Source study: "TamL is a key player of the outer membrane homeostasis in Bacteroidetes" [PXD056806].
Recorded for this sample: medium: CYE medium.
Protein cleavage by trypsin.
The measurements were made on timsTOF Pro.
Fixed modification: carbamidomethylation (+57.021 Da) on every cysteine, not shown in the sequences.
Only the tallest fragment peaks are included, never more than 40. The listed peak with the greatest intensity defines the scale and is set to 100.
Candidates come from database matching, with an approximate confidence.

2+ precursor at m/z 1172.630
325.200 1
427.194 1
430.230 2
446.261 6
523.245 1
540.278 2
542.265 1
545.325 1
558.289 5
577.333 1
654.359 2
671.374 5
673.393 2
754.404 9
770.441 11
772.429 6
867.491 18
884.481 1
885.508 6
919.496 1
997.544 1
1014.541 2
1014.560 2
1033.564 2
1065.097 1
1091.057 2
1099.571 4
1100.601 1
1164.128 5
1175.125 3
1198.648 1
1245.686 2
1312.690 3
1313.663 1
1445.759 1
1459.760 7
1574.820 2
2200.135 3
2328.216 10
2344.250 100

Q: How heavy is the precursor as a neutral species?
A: 2343.245 Da, from (m/z − 1.00728) × 2.

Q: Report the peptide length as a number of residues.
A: It contains 22 residues.

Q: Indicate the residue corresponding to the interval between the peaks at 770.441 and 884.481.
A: A difference of 114.040 is observed; it matches asparagine (N), residue mass 114.043.

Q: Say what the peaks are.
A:
y4+	446.261
y5+	545.325
y6+	673.393
y7+	770.441
y8+	884.481
y10+	1099.571
y11+	1198.648
y13+	1312.690
y14+	1459.760
y20++	1065.097
b4+	430.230
b5+	558.289
b6+	671.374
b7+	772.429
b8+	885.508
b12+	1245.686
b15+	1574.820
b5-H2O+	540.278
b7-H2O+	754.404
b8-H2O+	867.491
b9-H2O+	1014.560
precursor-NH3++	1164.128
precursor+	2344.250
int. SQNP	427.194

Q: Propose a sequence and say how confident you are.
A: TNLTQLTIFGGVSQNPQVDALK - almost certain

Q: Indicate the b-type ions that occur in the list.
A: b4, b5, b6, b7, b8, b12 and b15.

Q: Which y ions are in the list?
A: y4, y5, y6, y7, y8, y10, y11, y13, y14 and y20.

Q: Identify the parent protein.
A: DEAD-box ATP-dependent RNA helicase RhpA (BKM63_22050, A0A1J7CDB9), residues 102 to 123 (not unique: other genes encoding it, 1).